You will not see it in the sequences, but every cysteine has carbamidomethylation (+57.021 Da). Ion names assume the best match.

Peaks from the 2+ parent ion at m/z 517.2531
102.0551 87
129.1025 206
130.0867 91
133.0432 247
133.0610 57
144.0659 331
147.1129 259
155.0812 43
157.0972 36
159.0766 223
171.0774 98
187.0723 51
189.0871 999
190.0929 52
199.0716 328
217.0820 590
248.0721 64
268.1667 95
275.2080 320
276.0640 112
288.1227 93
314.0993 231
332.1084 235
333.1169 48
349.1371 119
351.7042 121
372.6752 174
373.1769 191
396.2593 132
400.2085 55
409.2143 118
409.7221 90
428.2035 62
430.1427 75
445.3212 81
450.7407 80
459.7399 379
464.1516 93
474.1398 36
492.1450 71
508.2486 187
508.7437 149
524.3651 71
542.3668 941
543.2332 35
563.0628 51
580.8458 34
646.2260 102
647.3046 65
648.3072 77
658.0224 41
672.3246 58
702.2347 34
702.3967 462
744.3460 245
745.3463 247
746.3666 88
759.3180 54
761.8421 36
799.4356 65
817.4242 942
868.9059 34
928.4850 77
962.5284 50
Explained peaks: 189.0871 a(2); 817.4242 y(7); 542.3668 y(5); 217.0820 b(2); 702.3967 y(6); 459.7399 y(8)^2+; 199.0716 b(2)-H2O; 275.2080 y(2); 147.1129 y(1); 133.0432 imm. C(cam); 332.1084 b(3); 314.0993 b(3)-H2O; 129.1025 y(1)-H2O; 508.2486 parent-H2O^2+; 508.7437 parent-NH3^2+; 396.2593 internal-PGIK; 351.7042 y(6)^2+; 409.2143 y(7)^2+; 276.0640 internal-DC; 268.1667 internal-PGI; 130.0867 y(1)-NH3; 430.1427 internal-DCPG; 492.1450 b(4); 248.0721 internal-DC-CO; 400.2085 y(7)-H2O^2+; 190.0929 a(2) isotope; 155.0812 internal-PG
Ranked matches:
  DTDCPGIKK (0.99)
Cleavages seen: 6 of 8
Organism: Homo sapiens
Stretches of unproven order: P5-I7

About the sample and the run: The sample was sourced from Homo sapiens. Digested with trypsin. Tandem mass spectra were obtained by HCD.